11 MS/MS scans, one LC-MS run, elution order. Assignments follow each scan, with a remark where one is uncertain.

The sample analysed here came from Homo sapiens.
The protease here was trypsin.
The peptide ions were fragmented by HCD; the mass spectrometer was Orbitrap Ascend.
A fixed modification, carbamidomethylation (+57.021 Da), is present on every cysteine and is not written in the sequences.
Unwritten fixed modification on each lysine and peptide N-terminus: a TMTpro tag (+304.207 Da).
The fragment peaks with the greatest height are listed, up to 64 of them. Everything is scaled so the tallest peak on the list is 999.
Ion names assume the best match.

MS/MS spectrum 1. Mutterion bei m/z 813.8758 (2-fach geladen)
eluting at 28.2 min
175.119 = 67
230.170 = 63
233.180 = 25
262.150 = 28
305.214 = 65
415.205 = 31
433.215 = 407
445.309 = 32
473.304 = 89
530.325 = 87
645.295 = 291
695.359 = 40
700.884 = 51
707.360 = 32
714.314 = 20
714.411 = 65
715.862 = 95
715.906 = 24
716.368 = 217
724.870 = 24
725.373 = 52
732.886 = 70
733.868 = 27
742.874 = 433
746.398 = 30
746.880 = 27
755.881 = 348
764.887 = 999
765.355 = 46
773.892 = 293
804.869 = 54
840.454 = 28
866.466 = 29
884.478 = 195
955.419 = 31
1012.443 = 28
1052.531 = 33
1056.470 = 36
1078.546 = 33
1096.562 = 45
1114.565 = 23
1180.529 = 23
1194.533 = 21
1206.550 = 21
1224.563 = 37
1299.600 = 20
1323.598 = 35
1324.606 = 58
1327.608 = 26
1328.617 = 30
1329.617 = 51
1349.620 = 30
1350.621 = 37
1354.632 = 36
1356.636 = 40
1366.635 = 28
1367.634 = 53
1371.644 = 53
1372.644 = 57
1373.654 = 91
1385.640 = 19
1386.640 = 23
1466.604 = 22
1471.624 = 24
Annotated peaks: 175.119 -> y1+, 262.150 -> y2+, 433.215 -> y4+, 645.295 -> y6+, 473.304 -> b2+, 530.325 -> b3+, 714.411 -> b5+, 1194.533 -> b9+, 415.205 -> y4-H2O+, 714.314 -> y7-H3PO4+, 1056.470 -> y11-H3PO4+, 884.478 -> b7-H3PO4+, 1096.562 -> b9-H3PO4+, 445.309 -> a2+, 764.887 -> parent-H3PO4++, 804.869 -> parent-H2O++, 305.214 -> tag ion
Candidates:
1) PAGPSTS(+79.97)PDGNSR (0.95)
Bond coverage: 7 of 12

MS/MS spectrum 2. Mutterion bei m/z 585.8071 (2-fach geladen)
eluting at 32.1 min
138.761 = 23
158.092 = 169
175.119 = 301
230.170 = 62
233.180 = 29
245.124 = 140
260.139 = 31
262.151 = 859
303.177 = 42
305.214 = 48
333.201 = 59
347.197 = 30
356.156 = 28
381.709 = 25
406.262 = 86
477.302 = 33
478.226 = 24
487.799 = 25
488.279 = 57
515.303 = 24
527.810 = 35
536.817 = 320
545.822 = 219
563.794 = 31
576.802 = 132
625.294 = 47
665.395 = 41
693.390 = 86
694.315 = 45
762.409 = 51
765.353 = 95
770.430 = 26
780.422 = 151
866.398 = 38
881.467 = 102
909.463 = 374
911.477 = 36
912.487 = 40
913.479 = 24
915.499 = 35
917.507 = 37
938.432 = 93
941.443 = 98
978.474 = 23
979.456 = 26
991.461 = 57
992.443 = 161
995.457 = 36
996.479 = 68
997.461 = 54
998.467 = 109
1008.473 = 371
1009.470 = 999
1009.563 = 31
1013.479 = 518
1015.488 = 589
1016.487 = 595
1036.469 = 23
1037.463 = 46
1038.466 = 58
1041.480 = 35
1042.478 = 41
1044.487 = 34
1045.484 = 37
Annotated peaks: 175.119 -> y1+, 262.151 -> y2+, 478.226 -> y4+, 625.294 -> y5+, 694.315 -> y6+, 765.353 -> y7+, 406.262 -> b1+, 477.302 -> b2+, 693.390 -> b4+, 780.422 -> b5+, 909.463 -> b6+, 158.092 -> y1-NH3+, 245.124 -> y2-NH3+, 762.409 -> b5-H2O+, 665.395 -> a4+, 881.467 -> a6+, 576.802 -> parent-H2O++, 305.214 -> tag ion
Candidates:
1) TAS(-18.01)FSESR (0.90)
Bond coverage: 7 of 7 | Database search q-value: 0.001

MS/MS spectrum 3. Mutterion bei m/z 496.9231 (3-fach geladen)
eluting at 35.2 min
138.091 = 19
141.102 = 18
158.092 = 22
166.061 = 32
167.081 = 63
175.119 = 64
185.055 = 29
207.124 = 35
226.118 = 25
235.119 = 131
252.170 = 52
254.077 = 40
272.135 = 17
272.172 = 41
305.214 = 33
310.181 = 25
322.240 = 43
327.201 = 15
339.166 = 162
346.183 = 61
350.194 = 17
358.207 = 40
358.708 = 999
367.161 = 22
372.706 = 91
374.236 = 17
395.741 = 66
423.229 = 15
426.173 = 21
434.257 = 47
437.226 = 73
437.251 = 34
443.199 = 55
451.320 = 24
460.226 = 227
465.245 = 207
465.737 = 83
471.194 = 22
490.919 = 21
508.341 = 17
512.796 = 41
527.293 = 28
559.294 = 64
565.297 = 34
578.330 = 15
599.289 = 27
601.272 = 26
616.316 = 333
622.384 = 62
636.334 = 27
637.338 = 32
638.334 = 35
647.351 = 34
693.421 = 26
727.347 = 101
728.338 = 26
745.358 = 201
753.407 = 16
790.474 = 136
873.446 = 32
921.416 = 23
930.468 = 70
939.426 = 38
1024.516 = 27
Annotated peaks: 175.119 -> y1+, 346.183 -> y3+, 460.226 -> y4+, 559.294 -> y5+, 616.316 -> y6+, 745.358 -> y7+, 1024.516 -> y10+, 465.245 -> b1+, 578.330 -> b2+, 647.351 -> b3+, 873.446 -> b5+, 930.468 -> b6+, 158.092 -> y1-NH3+, 272.135 -> y2-NH3+, 443.199 -> y4-NH3+, 599.289 -> y6-NH3+, 727.347 -> y7-H2O+, 728.338 -> y7-NH3+, 437.251 -> a1+, 490.919 -> parent-H2O+++, 305.214 -> tag ion
Candidates:
1) CIS(-18.01)PEGVNGNR (0.90)
Bond coverage: 9 of 10 | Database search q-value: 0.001

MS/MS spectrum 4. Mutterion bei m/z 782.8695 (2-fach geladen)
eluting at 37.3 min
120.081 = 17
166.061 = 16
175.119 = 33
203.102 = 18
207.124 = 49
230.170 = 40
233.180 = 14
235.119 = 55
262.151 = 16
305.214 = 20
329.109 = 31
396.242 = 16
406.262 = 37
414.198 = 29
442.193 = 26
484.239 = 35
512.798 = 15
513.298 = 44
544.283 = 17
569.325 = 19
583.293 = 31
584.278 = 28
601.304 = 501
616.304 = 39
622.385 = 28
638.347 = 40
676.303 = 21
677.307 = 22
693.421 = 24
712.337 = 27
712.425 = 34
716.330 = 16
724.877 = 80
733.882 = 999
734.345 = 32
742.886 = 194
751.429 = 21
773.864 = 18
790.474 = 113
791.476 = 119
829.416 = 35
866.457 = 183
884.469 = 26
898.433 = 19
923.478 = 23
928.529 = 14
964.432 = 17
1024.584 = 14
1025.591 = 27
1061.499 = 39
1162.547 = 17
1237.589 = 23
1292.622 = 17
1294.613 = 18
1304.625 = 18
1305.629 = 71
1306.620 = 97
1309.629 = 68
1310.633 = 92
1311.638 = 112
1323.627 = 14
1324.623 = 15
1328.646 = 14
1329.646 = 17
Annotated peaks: 175.119 -> y1+, 262.151 -> y2+, 544.283 -> y5+, 601.304 -> y6+, 716.330 -> y7+, 829.416 -> y8+, 406.262 -> b1+, 569.325 -> b2+, 964.432 -> b5+, 583.293 -> y6-H2O+, 584.278 -> y6-NH3+, 898.433 -> y9-H3PO4+, 1061.499 -> y10-H3PO4+, 638.347 -> b3-H3PO4+, 751.429 -> b4-H3PO4+, 866.457 -> b5-H3PO4+, 923.478 -> b6-H3PO4+, 733.882 -> parent-H3PO4++, 773.864 -> parent-H2O++, 305.214 -> tag ion
Candidates:
1) TYS(+79.97)IDGPNASR (0.99)
Bond coverage: 8 of 10 | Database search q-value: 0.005

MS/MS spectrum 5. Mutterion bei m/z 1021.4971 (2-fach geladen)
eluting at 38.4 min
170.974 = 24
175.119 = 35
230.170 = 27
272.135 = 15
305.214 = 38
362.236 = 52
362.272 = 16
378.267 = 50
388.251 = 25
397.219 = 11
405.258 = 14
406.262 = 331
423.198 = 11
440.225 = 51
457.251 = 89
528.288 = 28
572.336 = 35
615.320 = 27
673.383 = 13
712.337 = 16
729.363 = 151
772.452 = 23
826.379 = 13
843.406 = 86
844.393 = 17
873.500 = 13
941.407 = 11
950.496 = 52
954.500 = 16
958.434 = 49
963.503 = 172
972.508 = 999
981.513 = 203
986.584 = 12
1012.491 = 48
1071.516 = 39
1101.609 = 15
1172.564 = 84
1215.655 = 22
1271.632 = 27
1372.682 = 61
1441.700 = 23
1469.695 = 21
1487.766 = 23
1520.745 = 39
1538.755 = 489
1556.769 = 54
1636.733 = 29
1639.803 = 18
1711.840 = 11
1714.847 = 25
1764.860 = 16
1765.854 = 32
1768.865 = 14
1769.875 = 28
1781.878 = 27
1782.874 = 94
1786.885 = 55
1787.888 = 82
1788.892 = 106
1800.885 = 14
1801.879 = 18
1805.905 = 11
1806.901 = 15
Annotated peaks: 175.119 -> y1+, 457.251 -> y4+, 528.288 -> y5+, 615.320 -> y6+, 729.363 -> y7+, 843.406 -> y8+, 958.434 -> y9+, 1071.516 -> y10+, 1636.733 -> y15+, 406.262 -> b1+, 272.135 -> y2-NH3+, 440.225 -> y4-NH3+, 712.337 -> y7-NH3+, 826.379 -> y8-NH3+, 941.407 -> y9-NH3+, 1441.700 -> y14-H3PO4+, 1538.755 -> y15-H3PO4+, 572.336 -> b3-H2O+, 673.383 -> b4-H2O+, 772.452 -> b5-H2O+, 873.500 -> b6-H3PO4+, 986.584 -> b7-H3PO4+, 1101.609 -> b8-H3PO4+, 1215.655 -> b9-H3PO4+, 1487.766 -> b12-H3PO4+, 378.267 -> a1+, 972.508 -> parent-H3PO4++, 1012.491 -> parent-H2O++, 305.214 -> tag ion
Candidates:
1) TPSTVT(+79.97)LN(+0.98)NNSAPANR (0.85)
Bond coverage: 9 of 15

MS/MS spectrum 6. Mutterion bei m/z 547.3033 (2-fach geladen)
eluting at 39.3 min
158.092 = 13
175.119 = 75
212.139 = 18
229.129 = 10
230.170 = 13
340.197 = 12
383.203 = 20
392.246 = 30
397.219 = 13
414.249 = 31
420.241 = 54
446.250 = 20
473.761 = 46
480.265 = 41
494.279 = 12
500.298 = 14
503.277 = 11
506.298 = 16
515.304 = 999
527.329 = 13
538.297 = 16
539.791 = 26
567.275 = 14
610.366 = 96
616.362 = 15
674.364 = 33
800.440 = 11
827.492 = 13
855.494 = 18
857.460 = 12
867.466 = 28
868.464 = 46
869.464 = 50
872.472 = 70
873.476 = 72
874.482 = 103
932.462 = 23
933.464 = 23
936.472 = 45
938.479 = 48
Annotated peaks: 175.119 -> y1+, 414.249 -> y4+, 527.329 -> y5+, 674.364 -> y6+, 420.241 -> b1+, 567.275 -> b2+, 158.092 -> y1-NH3+, 340.197 -> y3-NH3+, 397.219 -> y4-NH3+, 610.366 -> y6-CH4SO+, 503.277 -> b2-CH4SO+, 616.362 -> b3-CH4SO+, 392.246 -> a1+, 515.304 -> parent-CH4SO++, 538.297 -> parent-H2O++
Candidates:
1) DM(+15.99)LGS(-18.01)LR (0.40)

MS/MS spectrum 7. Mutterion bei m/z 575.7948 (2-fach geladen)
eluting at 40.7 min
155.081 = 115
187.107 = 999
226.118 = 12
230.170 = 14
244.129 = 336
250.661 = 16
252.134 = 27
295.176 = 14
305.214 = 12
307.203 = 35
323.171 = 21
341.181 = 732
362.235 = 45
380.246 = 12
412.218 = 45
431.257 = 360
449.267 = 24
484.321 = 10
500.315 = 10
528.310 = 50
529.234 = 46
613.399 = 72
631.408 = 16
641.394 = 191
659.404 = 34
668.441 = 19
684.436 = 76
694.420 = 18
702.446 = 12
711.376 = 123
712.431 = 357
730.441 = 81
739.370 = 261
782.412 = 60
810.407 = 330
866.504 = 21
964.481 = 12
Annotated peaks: 187.107 -> y2+, 244.129 -> y3+, 341.181 -> y4+, 412.218 -> y5+, 362.235 -> b1+, 529.234 -> b2+, 739.370 -> b4+, 810.407 -> b5+, 964.481 -> b7+, 226.118 -> y3-H2O+, 323.171 -> y4-H2O+, 431.257 -> b2-H3PO4+, 528.310 -> b3-H3PO4+, 641.394 -> b4-H3PO4+, 712.431 -> b5-H3PO4+, 866.504 -> b7-H3PO4+, 711.376 -> a4+, 782.412 -> a5+, 155.081 -> int. PG, 252.134 -> int. PGP, 305.214 -> tag ion
Candidates:
1) GS(+79.97)PLAPGPA (0.99)
Bond coverage: 6 of 8 | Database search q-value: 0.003 | Cleavage: one end was not made by the enzyme

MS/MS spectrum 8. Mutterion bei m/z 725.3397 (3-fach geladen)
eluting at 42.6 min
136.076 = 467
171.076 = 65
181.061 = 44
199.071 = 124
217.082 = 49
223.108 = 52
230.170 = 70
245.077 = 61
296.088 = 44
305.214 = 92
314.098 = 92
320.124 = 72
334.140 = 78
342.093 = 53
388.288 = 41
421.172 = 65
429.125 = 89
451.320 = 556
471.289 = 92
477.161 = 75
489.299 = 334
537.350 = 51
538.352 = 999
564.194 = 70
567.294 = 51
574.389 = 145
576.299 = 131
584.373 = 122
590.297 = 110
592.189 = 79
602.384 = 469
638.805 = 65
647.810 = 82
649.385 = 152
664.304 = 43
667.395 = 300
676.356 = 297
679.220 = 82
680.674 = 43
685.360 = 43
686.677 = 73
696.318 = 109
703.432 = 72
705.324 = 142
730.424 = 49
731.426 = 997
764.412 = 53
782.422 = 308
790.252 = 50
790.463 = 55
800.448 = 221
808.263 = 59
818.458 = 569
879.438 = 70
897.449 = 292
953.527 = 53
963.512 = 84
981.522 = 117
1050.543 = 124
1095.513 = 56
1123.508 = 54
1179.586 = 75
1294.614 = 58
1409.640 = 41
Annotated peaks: 451.320 -> y1+, 538.352 -> y2+, 667.395 -> y3+, 782.422 -> y4+, 897.449 -> y5+, 489.299 -> b2+, 602.384 -> b3+, 731.426 -> b4+, 818.458 -> b5+, 981.522 -> b6+, 649.385 -> y3-H2O+, 764.412 -> y4-H2O+, 879.438 -> y5-H2O+, 1095.513 -> y7-H3PO4+, 471.289 -> b2-H2O+, 584.373 -> b3-H2O+, 800.448 -> b5-H2O+, 963.512 -> b6-H2O+, 1050.543 -> b7-H3PO4+, 1179.586 -> b8-H3PO4+, 1294.614 -> b9-H3PO4+, 1409.640 -> b10-H3PO4+, 574.389 -> a3+, 703.432 -> a4+, 790.463 -> a5+, 953.527 -> a6+, 199.071 -> int. ES-H2O, 217.082 -> int. ES, 245.077 -> int. ED, 136.076 -> immonium Y, 305.214 -> tag ion
Candidates:
1) PSIESYS(+79.97)EDDESK (0.99)
Bond coverage: 10 of 12 | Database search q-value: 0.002

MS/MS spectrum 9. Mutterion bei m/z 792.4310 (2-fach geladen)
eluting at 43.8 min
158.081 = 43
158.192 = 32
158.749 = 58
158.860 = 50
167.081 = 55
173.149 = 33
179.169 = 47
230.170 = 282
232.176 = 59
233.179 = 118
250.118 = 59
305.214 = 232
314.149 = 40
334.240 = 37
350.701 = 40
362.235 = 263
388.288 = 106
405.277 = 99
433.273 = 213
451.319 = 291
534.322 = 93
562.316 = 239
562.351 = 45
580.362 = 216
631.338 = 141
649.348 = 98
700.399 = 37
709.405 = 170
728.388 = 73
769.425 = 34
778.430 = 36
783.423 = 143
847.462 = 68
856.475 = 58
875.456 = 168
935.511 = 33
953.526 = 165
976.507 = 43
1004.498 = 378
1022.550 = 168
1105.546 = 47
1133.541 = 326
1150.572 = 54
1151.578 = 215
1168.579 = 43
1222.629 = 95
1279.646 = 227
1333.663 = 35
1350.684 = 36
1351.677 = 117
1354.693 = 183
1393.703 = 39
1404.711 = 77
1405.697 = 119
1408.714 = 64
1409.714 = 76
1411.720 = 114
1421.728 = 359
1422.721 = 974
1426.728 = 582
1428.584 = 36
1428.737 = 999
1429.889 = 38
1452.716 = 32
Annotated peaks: 451.319 -> y1+, 580.362 -> y2+, 709.405 -> y3+, 856.475 -> y4+, 953.526 -> y5+, 1022.550 -> y6+, 1151.578 -> y7+, 1222.629 -> y8+, 362.235 -> b1+, 433.273 -> b2+, 562.316 -> b3+, 631.338 -> b4+, 728.388 -> b5+, 875.456 -> b6+, 1004.498 -> b7+, 1133.541 -> b8+, 562.351 -> y2-H2O+, 935.511 -> y5-H2O+, 334.240 -> a1+, 405.277 -> a2+, 534.322 -> a3+, 700.399 -> a5+, 847.462 -> a6+, 976.507 -> a7+, 1105.546 -> a8+, 783.423 -> parent-H2O++, 314.149 -> int. S(-18.01)PF, 305.214 -> tag ion
Candidates:
1) GAES(-18.01)PFEEK (0.90)
Bond coverage: 8 of 8 | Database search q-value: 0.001

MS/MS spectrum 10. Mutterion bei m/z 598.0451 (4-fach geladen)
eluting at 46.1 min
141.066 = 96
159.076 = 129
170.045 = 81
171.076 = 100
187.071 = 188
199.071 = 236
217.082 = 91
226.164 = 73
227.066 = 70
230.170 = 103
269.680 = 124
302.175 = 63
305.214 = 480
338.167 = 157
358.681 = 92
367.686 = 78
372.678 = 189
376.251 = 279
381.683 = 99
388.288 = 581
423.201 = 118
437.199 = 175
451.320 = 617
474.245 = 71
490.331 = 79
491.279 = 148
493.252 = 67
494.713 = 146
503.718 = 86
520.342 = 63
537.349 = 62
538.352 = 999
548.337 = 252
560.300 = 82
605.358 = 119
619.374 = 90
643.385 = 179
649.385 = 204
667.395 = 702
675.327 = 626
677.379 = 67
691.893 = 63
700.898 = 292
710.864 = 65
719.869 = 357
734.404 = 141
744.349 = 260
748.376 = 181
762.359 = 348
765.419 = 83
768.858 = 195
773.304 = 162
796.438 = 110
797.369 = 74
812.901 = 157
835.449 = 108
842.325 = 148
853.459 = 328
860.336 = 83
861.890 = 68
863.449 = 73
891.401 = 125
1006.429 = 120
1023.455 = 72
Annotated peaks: 451.320 -> y1+, 226.164 -> y1++, 538.352 -> y2+, 269.680 -> y2++, 667.395 -> y3+, 796.438 -> y4+, 853.459 -> y5+, 643.385 -> y6++, 700.898 -> y7++, 765.419 -> y8++, 376.251 -> b1+, 491.279 -> b2+, 773.304 -> b4+, 860.336 -> b5+, 768.858 -> b8++, 797.369 -> b9++, 861.890 -> b10++, 520.342 -> y2-H2O+, 649.385 -> y3-H2O+, 835.449 -> y5-H2O+, 691.893 -> y7-H2O++, 560.300 -> b3-H3PO4+, 675.327 -> b4-H3PO4+, 762.359 -> b5-H3PO4+, 842.325 -> b5-H2O+, 891.401 -> b6-H3PO4+, 1006.429 -> b7-H3PO4+, 719.869 -> b8-H3PO4++, 748.376 -> b9-H3PO4++, 812.901 -> b10-H3PO4++, 159.076 -> int. GE-CO, 187.071 -> int. GE, 199.071 -> int. SE-H2O, 217.082 -> int. SE, 490.331 -> int. KG, 548.337 -> int. DK, 605.358 -> int. DKG, 619.374 -> int. KGE, 677.379 -> int. EDK, 734.404 -> int. EDKG, 305.214 -> tag ion
Candidates:
1) ADS(+79.97)DSEDKGEESK (0.99)
Bond coverage: 11 of 12 | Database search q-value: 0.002

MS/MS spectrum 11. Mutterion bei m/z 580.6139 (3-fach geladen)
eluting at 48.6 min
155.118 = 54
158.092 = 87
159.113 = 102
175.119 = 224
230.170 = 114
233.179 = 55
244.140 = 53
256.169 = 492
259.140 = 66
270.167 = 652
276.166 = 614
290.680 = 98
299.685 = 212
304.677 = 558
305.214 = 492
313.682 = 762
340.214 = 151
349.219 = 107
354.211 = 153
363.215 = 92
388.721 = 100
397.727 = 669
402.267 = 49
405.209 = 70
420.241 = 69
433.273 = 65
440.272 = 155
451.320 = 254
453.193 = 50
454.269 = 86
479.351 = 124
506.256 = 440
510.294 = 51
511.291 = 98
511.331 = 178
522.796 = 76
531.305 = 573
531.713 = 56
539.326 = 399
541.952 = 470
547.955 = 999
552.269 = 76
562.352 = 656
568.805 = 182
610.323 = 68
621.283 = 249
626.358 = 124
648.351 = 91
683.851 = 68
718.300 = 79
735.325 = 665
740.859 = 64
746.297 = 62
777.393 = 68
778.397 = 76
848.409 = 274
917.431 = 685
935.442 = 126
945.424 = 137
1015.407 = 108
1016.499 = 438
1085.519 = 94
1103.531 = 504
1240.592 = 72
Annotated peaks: 175.119 -> y1+, 276.166 -> y2+, 405.209 -> y3+, 506.256 -> y4+, 621.283 -> y5+, 735.325 -> y6+, 848.409 -> y7+, 1015.407 -> y8+, 402.267 -> b1+, 539.326 -> b2+, 270.167 -> b2++, 626.358 -> b3+, 313.682 -> b3++, 363.215 -> b4++, 158.092 -> y1-NH3+, 259.140 -> y2-NH3+, 718.300 -> y6-NH3+, 917.431 -> y8-H3PO4+, 1016.499 -> y9-H3PO4+, 1103.531 -> y10-H3PO4+, 552.269 -> y10-H3PO4++, 1240.592 -> y11-H3PO4+, 304.677 -> b3-H2O++, 354.211 -> b4-H2O++, 397.727 -> b5-H3PO4++, 454.269 -> b6-H3PO4++, 511.291 -> b7-H3PO4++, 568.805 -> b8-H3PO4++, 683.851 -> b10-H3PO4++, 511.331 -> a2+, 547.955 -> parent-H3PO4+++, 305.214 -> tag ion
Candidates:
1) PHSVS(+79.97)LNDTETR (0.99)
Bond coverage: 11 of 11 | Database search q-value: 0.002